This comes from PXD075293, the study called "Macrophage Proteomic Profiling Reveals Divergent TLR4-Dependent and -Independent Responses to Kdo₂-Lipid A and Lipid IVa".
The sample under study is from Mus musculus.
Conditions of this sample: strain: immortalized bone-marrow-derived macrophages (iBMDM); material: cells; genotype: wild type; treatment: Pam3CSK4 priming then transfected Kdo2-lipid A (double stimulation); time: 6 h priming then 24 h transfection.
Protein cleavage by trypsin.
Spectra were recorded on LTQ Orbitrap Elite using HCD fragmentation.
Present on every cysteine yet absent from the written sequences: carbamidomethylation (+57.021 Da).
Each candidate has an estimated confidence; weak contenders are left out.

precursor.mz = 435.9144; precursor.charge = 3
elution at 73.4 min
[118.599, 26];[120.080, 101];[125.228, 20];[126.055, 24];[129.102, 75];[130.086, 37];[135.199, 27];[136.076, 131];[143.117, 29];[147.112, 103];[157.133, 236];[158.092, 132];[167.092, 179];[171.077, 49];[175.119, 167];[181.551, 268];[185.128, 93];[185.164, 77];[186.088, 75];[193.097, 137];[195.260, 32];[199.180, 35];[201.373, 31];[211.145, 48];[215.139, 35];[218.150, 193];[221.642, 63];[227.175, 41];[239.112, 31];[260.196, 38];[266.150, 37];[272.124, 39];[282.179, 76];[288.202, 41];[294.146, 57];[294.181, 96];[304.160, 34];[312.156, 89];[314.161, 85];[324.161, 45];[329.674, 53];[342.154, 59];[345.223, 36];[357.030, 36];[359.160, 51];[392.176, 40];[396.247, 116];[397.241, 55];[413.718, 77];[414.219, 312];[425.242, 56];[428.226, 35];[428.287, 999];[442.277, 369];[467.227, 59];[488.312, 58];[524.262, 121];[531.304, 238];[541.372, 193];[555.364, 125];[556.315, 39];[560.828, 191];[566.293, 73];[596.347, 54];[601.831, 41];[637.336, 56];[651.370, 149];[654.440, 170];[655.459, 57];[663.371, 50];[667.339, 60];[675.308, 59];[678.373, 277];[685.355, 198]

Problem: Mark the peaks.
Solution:
m/z 442.277: y_4
m/z 560.828: y_10^2
m/z 654.440: y_6
m/z 175.119: y_1
m/z 158.092: a_2
m/z 555.364: y_5
m/z 396.247: y_7^2
m/z 186.088: b_2
m/z 221.642: y_4^2
m/z 467.227: internal SLEH
m/z 596.347: y_11^2
m/z 288.202: y_2
m/z 345.223: y_3

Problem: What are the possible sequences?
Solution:
#1 NASLEHVLPGLR (very high)

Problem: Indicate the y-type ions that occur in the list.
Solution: y1, y2, y3, y4, y5, y6, y7, y10 and y11.